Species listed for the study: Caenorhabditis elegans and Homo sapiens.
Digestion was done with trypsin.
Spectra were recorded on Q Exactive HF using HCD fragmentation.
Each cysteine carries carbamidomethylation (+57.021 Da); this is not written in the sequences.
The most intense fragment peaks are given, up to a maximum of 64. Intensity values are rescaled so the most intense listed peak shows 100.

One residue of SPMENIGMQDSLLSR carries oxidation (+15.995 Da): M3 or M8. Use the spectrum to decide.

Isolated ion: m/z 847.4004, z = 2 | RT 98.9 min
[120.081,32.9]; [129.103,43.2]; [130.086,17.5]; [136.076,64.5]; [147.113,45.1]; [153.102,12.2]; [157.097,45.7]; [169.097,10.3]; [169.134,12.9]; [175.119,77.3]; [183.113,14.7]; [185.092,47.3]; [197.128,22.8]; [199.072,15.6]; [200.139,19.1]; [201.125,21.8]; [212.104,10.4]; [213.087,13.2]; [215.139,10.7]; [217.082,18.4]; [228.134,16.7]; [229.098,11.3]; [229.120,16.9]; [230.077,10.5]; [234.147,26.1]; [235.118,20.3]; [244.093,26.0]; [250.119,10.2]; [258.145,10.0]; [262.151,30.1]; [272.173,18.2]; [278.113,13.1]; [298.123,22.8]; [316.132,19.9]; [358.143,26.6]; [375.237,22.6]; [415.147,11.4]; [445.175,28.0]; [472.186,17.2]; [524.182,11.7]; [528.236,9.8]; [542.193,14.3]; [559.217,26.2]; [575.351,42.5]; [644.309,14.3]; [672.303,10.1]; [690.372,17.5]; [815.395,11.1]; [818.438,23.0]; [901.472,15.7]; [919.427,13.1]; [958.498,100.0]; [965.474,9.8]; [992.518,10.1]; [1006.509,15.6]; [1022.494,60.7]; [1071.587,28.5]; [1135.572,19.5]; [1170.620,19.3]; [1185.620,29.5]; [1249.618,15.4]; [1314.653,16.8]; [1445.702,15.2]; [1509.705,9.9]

What is seen for b4 at 445.175, b5 at 559.217 and y9 at 1022.494 fits M8 and does not fit M3. The peptide is SPMENIGM[Oxidation]QDSLLSR; the site is M8.

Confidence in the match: 99%
Fragment matches:
y1	175.119
y2	262.151
y3	375.237
y5	575.351
y6	690.372
y7	818.438
y8	965.474
y9	1022.494
y10	1135.572
y11	1249.618
y13	1509.705
b2	185.092
b3	316.132
b4	445.175
b5	559.217
b6	672.303
y8-CH4SO	901.472
y9-CH4SO	958.498
y11-CH4SO	1185.620
y13-CH4SO	1445.702
b3-H2O	298.123
b5-NH3	542.193
a2	157.097
a6	644.309
p-CH4SO^2	815.395
int(PME)	358.143
int(PMEN)	472.186